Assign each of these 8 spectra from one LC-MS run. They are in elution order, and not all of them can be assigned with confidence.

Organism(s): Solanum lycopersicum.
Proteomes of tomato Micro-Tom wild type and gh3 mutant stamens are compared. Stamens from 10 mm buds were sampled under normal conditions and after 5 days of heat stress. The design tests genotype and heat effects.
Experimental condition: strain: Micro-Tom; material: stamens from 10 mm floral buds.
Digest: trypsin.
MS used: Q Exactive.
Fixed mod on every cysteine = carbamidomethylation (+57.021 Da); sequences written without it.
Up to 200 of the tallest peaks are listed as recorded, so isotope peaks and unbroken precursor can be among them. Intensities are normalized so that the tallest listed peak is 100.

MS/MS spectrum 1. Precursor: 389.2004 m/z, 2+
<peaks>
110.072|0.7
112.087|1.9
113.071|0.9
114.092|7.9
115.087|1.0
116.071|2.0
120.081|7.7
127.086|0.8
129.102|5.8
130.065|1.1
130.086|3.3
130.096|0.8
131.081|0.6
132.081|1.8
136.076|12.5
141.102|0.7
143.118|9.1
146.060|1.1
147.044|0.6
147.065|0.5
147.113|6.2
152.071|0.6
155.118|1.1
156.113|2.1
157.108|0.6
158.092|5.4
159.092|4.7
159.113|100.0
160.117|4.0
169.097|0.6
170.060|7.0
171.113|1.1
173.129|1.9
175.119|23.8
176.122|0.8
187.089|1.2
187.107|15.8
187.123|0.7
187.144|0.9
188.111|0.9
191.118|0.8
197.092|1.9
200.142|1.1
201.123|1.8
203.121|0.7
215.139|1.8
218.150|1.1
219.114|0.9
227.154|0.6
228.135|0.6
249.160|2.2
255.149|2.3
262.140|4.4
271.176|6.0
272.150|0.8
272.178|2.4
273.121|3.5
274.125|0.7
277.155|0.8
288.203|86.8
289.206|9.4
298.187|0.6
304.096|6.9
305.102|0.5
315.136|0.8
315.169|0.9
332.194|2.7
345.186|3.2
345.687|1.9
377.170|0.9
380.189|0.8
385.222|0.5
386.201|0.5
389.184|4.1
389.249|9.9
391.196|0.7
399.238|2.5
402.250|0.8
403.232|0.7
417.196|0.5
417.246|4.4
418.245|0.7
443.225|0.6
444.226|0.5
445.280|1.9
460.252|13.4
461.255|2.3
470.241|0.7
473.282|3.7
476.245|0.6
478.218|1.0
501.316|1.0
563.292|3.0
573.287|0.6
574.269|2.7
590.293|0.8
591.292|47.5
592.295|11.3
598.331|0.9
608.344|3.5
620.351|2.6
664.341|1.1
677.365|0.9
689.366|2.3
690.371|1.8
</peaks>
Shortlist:
  SVMGDIR - 98%
Assigned peaks: immonium R-NH3 (112.087), y1-H2O (157.108), y1-NH3 (158.092), a2 (159.113), a2 13C (160.117), b2-H2O (169.097), y1 (175.119), y1 13C (176.122), b2 (187.107), b2 13C (188.111), y2-NH3 (271.176), y2-NH3 13C (272.178), y2 (288.203), y2 13C (289.206), internal MGD (304.096), internal MGD 13C (305.102), y3-H2O (385.222), y3-NH3 (386.201), y3 (403.232), y4-NH3 (443.225), y4 (460.252), y4 13C (461.255), y5-H2O (573.287), y5-NH3 (574.269), y5 (591.292), y5 13C (592.295)

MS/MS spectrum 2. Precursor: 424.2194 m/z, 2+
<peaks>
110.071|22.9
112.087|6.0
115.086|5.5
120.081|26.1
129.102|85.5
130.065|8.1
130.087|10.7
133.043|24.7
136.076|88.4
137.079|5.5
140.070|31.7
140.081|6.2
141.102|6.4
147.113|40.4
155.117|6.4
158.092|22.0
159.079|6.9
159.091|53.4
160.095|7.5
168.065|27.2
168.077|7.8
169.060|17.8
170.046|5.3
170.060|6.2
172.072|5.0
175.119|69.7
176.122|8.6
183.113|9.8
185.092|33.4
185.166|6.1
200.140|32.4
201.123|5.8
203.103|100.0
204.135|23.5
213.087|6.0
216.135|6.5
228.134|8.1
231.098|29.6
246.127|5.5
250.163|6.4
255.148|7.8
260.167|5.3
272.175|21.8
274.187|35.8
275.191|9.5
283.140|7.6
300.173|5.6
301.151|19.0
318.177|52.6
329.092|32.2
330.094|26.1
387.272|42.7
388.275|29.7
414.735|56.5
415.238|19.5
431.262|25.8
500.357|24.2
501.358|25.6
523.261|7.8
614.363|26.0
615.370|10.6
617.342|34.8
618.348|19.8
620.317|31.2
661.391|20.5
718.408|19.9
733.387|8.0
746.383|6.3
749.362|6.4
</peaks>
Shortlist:
  TEWLNGK - 99%
Assigned peaks: y1-H2O (129.102), y1-NH3 (130.087), y1 (147.113), immonium W (159.091), immonium W 13C (160.095), a2 (203.103), y2 (204.135), b2-H2O (213.087), y4 2+ (216.135), b2 (231.098), y3-NH3 (301.151), y3 (318.177), y4 (431.262), y5 (617.342), y5 13C (618.348), y6 (746.383)

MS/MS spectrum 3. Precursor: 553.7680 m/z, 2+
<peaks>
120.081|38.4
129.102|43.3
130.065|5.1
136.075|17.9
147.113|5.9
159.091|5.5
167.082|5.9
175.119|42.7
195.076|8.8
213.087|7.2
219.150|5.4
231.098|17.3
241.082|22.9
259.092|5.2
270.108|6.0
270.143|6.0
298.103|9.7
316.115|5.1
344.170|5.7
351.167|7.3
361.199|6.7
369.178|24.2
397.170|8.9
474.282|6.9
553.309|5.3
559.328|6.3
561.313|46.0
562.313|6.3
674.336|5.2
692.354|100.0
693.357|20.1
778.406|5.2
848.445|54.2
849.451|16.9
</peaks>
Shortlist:
  EEGVMSLWR - 99%
Assigned peaks: immonium W (159.091), y1 (175.119), a2 (231.098), b2-H2O (241.082), b2 (259.092), b3-H2O (298.103), b3 (316.115), y2-NH3 (344.170), y2 (361.199), b4-H2O (397.170), y3 (474.282), y4 (561.313), y4 13C (562.313), y5 (692.354), y5 13C (693.357), y7 (848.445), y7 13C (849.451)

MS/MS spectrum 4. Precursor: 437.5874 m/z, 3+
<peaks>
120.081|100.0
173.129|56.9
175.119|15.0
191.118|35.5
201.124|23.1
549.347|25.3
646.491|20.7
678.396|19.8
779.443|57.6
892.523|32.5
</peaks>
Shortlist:
  AFSIITEVFKR - 99%
Assigned peaks: immonium F (120.081), internal SI-CO (173.129), y1 (175.119), a2 (191.118), internal SI (201.124), y4 (549.347), y5 (678.396), y6 (779.443), y7 (892.523)

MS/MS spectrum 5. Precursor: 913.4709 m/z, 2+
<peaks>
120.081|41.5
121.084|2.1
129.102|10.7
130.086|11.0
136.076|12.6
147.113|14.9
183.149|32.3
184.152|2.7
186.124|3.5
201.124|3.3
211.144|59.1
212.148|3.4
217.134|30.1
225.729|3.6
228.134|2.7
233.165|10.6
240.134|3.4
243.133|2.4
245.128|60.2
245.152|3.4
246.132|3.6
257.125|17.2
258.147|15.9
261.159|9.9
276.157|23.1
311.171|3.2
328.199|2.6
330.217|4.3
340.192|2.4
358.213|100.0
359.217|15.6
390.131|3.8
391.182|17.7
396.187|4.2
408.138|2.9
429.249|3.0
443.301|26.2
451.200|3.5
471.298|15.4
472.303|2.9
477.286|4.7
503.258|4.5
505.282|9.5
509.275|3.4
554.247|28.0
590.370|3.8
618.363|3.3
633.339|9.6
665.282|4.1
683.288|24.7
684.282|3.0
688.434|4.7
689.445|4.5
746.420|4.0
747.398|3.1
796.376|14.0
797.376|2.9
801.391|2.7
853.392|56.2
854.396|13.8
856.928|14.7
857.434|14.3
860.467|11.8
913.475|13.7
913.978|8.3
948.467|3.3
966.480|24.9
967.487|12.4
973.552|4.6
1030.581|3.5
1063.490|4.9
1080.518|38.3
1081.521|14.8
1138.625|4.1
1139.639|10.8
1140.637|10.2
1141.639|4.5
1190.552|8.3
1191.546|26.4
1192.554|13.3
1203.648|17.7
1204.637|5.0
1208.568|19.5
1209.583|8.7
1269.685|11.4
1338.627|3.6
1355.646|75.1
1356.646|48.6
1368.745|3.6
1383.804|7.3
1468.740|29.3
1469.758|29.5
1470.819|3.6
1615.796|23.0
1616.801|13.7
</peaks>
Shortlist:
  LPFIFQNLGLEYDEK - 99%
Assigned peaks: immonium F (120.081), immonium F 13C (121.084), y1-H2O (129.102), y1-NH3 (130.086), immonium Y (136.076), y1 (147.113), a2 (183.149), a2 13C (184.152), b2 (211.144), b2 13C (212.148), internal PF-CO (217.134), internal NL (228.134), internal FI-CO (233.165), internal LE (243.133), internal PF (245.128), internal PF 13C (246.132), y2-H2O (258.147), internal FI (261.159), y2 (276.157), a3 (330.217), b3 (358.213), b3 13C (359.217), internal EYD-H2O (390.131), y3 (391.182), internal EYD (408.138), a4 (443.301), b4 (471.298), b4 13C (472.303), internal IFQN (503.258), internal PFIF (505.282), y4 (554.247), a5 (590.370), b5 (618.363), internal PFIFQ (633.339), y5-H2O (665.282), y5 (683.288), b6 (746.420), y6 (796.376), y6 13C (797.376), y7 (853.392), y7 13C (854.396), y14 2+ (856.928), y14 2+ 13C (857.434), b7 (860.467), p 2+ (913.475), p 2+ 13C (913.978), y8-H2O (948.467), y8 (966.480), y8 13C (967.487), b8 (973.552), b9 (1030.581), y9-NH3 (1063.490), y9 (1080.518), y9 13C (1081.521), y10-NH3 (1191.546), y10-NH3 13C (1192.554), y10 (1208.568), y11-NH3 (1338.627), y11 (1355.646), y11 13C (1356.646), y12 (1468.740), y13 (1615.796), y13 13C (1616.801)

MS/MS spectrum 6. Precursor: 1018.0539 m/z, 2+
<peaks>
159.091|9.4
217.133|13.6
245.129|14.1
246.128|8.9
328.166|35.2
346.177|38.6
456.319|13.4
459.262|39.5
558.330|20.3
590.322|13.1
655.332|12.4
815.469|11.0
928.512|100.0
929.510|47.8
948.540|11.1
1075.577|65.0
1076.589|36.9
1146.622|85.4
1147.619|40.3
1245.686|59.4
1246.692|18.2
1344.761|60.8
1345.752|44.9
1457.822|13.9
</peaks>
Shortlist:
  MTPFTIVVAFPLGASEGVAK - 90%
Assigned peaks: internal PF-CO (217.133), internal PF (245.129), internal TPF-H2O (328.166), internal TPF (346.177), internal PFTI (459.262), internal PFTIV (558.330), y6 (590.322), y10 (928.512), y10 13C (929.510), y11 (1075.577), y11 13C (1076.589), y12 (1146.622), y12 13C (1147.619), y13 (1245.686), y13 13C (1246.692), y14 (1344.761), y15 (1457.822)

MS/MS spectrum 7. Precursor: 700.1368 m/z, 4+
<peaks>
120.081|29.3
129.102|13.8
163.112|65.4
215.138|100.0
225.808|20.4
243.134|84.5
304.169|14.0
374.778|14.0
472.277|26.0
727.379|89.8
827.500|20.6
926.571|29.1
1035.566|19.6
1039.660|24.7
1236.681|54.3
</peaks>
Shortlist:
  IEVFDSLRDWAAQNLLVNLKPVEK - 60%
  another sequence or form - 40%
Assigned peaks: immonium F (120.081), y1-H2O (129.102), a2 (215.138), b2 (243.134), y4 (472.277), y7 (827.500), y8 (926.571), y9 (1039.660)

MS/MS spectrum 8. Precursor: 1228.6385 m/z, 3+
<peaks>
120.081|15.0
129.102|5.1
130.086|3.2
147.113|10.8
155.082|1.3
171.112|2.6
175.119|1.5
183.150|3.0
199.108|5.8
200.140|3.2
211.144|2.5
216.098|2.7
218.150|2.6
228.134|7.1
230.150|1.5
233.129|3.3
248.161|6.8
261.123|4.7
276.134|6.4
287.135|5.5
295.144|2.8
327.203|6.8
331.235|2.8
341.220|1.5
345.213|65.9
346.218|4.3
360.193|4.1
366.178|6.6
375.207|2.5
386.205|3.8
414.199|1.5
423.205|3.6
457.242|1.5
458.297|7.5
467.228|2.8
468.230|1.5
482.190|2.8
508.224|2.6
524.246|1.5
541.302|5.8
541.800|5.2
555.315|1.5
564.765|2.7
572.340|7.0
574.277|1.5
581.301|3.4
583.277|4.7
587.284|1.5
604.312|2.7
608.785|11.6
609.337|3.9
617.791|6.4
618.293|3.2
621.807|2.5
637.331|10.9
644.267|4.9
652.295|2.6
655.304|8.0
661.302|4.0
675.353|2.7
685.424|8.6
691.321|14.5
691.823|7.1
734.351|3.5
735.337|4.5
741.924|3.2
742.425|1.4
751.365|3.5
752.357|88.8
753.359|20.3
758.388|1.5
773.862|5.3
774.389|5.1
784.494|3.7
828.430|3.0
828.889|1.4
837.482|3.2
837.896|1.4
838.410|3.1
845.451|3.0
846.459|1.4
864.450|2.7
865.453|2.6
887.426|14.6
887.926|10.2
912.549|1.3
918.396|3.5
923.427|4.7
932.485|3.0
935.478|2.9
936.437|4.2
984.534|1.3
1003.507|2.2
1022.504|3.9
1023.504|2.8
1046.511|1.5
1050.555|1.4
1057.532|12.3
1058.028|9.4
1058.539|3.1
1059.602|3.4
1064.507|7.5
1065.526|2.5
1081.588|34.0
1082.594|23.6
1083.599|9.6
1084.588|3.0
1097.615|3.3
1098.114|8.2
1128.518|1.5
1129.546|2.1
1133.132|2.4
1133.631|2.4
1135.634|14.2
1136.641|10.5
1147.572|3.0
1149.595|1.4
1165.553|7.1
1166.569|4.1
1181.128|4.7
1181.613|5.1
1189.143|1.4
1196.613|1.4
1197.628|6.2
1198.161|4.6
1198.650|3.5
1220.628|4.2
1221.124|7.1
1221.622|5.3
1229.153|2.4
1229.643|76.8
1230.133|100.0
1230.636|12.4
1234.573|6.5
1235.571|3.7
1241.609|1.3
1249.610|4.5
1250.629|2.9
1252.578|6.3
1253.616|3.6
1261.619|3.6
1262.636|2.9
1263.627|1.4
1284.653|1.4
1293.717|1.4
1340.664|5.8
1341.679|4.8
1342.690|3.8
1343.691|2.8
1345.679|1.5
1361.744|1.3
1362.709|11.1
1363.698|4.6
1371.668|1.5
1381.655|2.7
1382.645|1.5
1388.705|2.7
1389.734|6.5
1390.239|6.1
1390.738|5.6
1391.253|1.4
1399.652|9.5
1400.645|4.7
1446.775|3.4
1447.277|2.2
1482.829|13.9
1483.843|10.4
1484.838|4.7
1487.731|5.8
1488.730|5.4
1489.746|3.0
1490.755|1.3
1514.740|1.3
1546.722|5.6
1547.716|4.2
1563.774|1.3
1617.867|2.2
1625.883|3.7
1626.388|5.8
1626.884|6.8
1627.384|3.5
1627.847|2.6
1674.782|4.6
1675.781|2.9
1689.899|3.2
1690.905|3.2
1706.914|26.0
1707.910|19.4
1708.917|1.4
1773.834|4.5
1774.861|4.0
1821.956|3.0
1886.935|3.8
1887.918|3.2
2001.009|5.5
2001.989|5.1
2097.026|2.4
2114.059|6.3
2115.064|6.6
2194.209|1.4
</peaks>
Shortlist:
  TNAVAFAGLSSQNPGVITIANAVFGSDPPINDDVLAK - 90%
Assigned peaks: immonium F (120.081), y1-H2O (129.102), y1-NH3 (130.086), y1 (147.113), y2-H2O (200.140), b2 (216.098), y2 (218.150), b3 (287.135), y3 (331.235), b4 (386.205), b5 (457.242), y10 2+ (541.302), y10 2+ 13C (541.800), b6-NH3 (587.284), b6 (604.312), b7 (675.353), y7 (774.389), b9-NH3 (828.430), b9 (845.451), b9 13C (846.459), b10 (932.485), y9 (984.534), y10 (1081.588), y10 13C (1082.594), y10 13C2 (1083.599), b12 (1147.572), y11 (1196.613), b13 (1261.619), y13 (1340.664), y13 13C (1341.679), y13 13C2 (1342.690), y13 13C3 (1343.691), y14 (1487.731), y14 13C (1488.730), b16 (1514.740), b17 (1627.847)